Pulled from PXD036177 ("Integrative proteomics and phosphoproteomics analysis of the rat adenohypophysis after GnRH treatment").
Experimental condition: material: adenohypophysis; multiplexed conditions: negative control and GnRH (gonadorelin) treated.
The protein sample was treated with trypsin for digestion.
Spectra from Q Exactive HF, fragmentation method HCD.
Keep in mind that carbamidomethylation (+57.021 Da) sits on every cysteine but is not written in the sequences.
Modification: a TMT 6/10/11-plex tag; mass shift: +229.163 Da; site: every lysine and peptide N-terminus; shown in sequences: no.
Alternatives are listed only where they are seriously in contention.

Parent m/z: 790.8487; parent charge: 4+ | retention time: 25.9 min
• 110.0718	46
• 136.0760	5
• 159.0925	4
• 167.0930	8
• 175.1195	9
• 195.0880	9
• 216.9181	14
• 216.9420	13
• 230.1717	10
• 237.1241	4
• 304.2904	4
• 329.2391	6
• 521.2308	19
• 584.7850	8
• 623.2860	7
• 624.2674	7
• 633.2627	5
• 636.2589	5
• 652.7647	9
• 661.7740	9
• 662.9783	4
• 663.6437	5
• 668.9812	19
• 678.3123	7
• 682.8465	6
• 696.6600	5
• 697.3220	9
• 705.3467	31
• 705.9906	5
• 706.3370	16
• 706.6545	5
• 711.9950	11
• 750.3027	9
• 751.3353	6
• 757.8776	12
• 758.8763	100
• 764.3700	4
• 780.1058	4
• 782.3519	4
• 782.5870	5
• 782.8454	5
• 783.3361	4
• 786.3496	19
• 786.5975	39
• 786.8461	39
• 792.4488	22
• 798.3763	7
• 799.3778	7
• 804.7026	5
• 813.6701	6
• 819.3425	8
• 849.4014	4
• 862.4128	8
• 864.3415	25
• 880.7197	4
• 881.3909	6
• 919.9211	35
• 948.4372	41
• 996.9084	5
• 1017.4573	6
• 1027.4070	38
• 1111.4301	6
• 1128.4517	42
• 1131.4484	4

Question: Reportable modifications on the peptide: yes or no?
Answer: None.

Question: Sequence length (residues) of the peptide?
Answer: 24 amino acid residues.

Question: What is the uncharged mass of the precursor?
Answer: The m/z less the proton mass (1.00728), all multiplied by 4, is 3159.366 Da.

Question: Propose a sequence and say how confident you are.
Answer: {"VTCDGSYRPVCAQDGHTYNNDCWR": 0.99}

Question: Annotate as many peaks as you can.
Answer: 110.0718 is imm. H | 136.0760 is imm. Y | 159.0925 is imm. W | 167.0930 is GH-CO internal | 175.1195 is y1 | 195.0880 is GH internal | 230.1717 is intact tag | 329.2391 is b1 | 521.2308 is y3 | 584.7850 is b8²⁺ | 633.2627 is y9²⁺ | 636.2589 is y4 | 652.7647 is y10-H2O²⁺ | 661.7740 is y10²⁺ | 678.3123 is b16³⁺ | 682.8465 is b10²⁺ | 705.3467 is b4 | 711.9950 is b17³⁺ | 750.3027 is y5 | 786.3496 is parent-H2O⁴⁺ | 786.5975 is parent-NH3⁴⁺ | 786.8461 is parent-NH3⁴⁺ isotope | 798.3763 is b12²⁺ | 819.3425 is y20³⁺ | 849.4014 is b6 | 862.4128 is b13²⁺ | 864.3415 is y6 | 880.7197 is b21³⁺ | 919.9211 is b14²⁺ | 948.4372 is b15²⁺ | 996.9084 is y16²⁺ | 1027.4070 is y7 | 1111.4301 is y8-NH3 | 1128.4517 is y8

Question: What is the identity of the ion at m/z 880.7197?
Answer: m/z 880.7197 is labelled b21³⁺, which refers to the first 21 residues (VTCDGSYRPVCAQDGHTYNND), charge 3+.

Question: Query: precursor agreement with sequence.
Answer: Computed m/z 790.8460, giving +3.4 ppm error.

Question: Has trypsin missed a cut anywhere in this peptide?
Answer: Count: 0.